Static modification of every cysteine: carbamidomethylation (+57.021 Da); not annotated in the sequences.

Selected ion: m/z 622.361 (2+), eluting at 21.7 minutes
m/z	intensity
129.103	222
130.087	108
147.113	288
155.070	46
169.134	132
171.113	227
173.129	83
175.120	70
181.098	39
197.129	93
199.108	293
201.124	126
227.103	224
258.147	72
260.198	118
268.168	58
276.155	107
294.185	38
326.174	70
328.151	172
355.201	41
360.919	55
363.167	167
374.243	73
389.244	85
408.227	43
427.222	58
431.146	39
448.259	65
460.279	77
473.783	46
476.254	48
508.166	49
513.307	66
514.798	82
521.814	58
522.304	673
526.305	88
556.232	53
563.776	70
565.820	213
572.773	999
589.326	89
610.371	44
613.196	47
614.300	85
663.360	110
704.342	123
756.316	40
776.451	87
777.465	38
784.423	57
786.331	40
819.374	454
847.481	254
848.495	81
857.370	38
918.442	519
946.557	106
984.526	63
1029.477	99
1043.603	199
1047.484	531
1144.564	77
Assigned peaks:
m/z 147.11: y1
m/z 260.20: y2
m/z 389.24: y3
m/z 526.31: y4
m/z 663.36: y5
m/z 776.45: y6
m/z 847.48: y7
m/z 946.56: y8
m/z 473.78: y8^2+
m/z 1043.60: y9
m/z 522.30: y9^2+
m/z 565.82: y10^2+
m/z 201.12: b2
m/z 984.53: b9
m/z 129.10: y1-18
m/z 130.09: y1-17
m/z 173.13: a2
m/z 268.17: PVA internal
m/z 355.20: SPVA internal
Sequence: ISPVALHHQ(deam)LK
Confidence: 0.99
Monoisotopic mass: 1242.7085 Da; Explained intensity: 33%; Bonds covered: 10 of 10; Precursor neutral mass: 1242.707 Da

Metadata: The protease here was trypsin. Recorded with HCD fragmentation (instrument: LTQ Orbitrap Elite).